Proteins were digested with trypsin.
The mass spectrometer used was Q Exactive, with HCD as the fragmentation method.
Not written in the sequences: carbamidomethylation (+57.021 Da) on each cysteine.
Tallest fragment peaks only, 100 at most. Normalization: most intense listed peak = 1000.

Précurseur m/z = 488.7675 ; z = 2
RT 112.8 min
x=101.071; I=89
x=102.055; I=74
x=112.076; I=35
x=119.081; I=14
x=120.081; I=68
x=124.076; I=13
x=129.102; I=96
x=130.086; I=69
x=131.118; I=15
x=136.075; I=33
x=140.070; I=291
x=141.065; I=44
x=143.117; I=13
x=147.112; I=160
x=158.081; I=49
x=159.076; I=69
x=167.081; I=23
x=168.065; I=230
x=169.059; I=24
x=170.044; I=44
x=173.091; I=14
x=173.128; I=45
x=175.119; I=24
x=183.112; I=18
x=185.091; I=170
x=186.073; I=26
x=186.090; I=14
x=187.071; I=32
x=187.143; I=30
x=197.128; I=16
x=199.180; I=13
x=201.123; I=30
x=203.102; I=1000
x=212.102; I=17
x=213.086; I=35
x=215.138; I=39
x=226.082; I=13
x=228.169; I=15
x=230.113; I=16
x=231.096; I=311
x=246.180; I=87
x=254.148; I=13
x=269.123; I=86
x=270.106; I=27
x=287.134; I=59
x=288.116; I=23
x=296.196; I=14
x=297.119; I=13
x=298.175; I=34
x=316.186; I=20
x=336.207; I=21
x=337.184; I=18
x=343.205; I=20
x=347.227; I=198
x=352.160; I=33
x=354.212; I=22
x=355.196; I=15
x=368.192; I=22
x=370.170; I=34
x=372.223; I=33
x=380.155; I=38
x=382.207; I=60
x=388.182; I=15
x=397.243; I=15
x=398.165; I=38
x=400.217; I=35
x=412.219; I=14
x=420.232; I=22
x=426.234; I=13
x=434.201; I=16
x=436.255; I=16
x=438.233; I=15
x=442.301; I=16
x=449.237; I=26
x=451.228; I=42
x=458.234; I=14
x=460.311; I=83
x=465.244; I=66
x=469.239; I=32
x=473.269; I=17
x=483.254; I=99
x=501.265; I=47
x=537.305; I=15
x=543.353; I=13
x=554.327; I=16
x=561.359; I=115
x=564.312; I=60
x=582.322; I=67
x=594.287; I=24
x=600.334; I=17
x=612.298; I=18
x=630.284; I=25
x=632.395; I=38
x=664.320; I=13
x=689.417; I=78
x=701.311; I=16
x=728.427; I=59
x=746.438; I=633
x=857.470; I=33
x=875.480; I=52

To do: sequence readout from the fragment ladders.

From precursor m/z 488.7675 and charge 2+, the neutral mass comes to 975.520 Da.

Reading the y ions from the C-terminus, with water plus a proton (19.018) as the start:
y1 147.112: +128.094 = K
y2 246.180: +99.068 = V
y3 347.227: +101.047 = T
y4 460.311: +113.084 = L/I
y5 561.359: +101.048 = T
y6 632.395: +71.036 = A
y7 689.417: +57.022 = G
y8 746.438: +57.021 = G
y9 875.480: +129.042 = E
Gap from the last y ion to MH+: 101.05 = T

Stepping through the b ions from the N-terminus, beginning from a proton (1.007):
b2 231.096: +230.089 = a gap that fits E + T (order open)
b3 288.116: +57.020 = G

The match is the peptide TEGGATLTVK. Its calculated mass is 975.524 Da. These steps cannot tell L from I.

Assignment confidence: firm, 99%
Ions assigned: 102.055 -> imm E; 129.102 -> y1-18; 130.086 -> y1-17; 147.112 -> y1; 159.076 -> internal EG-28; 169.059 -> internal EG-18; 173.091 -> internal AT; 173.128 -> internal TV-28; 183.112 -> internal TV-18; 187.071 -> internal EG; 187.143 -> internal TL-28; 197.128 -> internal TL-18; 201.123 -> internal TV; 203.102 -> a2; 212.102 -> internal GAT-18; 213.086 -> b2-18; 215.138 -> internal TL; 228.169 -> y2-18; 230.113 -> internal GAT; 231.096 -> b2; 246.180 -> y2; 270.106 -> b3-18; 287.134 -> internal GGAT; 288.116 -> b3; 298.175 -> internal TLT-18; 316.186 -> internal TLT; 336.207 -> y7-18(2+); 347.227 -> y3; 398.165 -> b5-18; 442.301 -> y4-18; 460.311 -> y4; 543.353 -> y5-18; 561.359 -> y5; 612.298 -> b7-18; 632.395 -> y6; 689.417 -> y7; 728.427 -> y8-18; 746.438 -> y8; 857.470 -> y9-18; 875.480 -> y9